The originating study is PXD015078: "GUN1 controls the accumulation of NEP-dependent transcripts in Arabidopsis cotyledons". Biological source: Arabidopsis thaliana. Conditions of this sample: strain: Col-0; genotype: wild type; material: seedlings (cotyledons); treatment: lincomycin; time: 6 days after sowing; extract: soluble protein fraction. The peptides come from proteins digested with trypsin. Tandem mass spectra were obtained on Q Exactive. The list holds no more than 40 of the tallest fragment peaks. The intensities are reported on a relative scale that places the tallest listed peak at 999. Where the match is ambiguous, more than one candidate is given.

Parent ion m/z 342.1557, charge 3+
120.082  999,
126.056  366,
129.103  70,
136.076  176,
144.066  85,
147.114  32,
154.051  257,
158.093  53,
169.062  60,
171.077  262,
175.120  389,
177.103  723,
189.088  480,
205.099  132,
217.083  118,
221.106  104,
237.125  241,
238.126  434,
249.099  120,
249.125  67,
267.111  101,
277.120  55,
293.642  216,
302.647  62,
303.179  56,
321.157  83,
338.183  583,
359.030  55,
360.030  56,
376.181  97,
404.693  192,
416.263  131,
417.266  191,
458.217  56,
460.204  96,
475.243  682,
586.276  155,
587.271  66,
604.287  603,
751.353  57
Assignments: y1 +R at 175.120; y2 +Y at 338.183; y3 +H at 475.243; y3 2+ at 238.126; y4 +E at 604.287; y4 2+ at 302.647; y5 +F at 751.353; y5 2+ at 376.181; y6 2+ +G at 404.693; b2 +SE at 217.083; y1-NH3 at 158.093; y2-NH3 at 321.157; y3-NH3 at 458.217; y4-H2O at 586.276; y4-H2O 2+ at 293.642; y7-H2O 2+ at 460.204; a2 at 189.088; internal GF-CO at 177.103; internal GF at 205.099; internal EH-H2O at 249.099; internal FE-CO at 249.125; internal EH at 267.111; internal FE at 277.120; immonium F at 120.082; immonium Y at 136.076
ID: SEGFEHYR
Estimated probability: 0.99
Modifications: none
Share of listed intensity explained: 77%
Order taken from the database: S1-E2